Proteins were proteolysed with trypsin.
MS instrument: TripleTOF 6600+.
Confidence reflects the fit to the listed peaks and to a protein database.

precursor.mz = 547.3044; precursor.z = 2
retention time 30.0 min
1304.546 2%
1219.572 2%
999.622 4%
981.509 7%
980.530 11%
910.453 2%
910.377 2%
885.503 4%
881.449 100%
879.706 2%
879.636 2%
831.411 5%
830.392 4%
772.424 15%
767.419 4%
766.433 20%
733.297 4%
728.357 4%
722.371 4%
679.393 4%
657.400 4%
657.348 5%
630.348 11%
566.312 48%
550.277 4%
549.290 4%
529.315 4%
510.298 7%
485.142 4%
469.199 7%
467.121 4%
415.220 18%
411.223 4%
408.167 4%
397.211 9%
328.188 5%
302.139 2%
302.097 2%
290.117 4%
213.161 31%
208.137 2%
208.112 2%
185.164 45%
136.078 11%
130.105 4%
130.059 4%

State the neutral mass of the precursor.
In daltons, 1092.594, from (m/z − 1.00728) × 2.

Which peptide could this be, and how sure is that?
LVDSIPFFR, 99%

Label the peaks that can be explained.
566.312	y4
679.393	y5
766.433	y6
881.449	y7
980.530	y8
213.161	b2
328.188	b3
415.220	b4
772.424	b7
549.290	y4-17
397.211	b4-18
510.298	b5-18
185.164	a2

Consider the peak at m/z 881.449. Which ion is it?
Assignment for m/z 881.449: y7, i.e. the last 7 residues (DSIPFFR), charge 1+.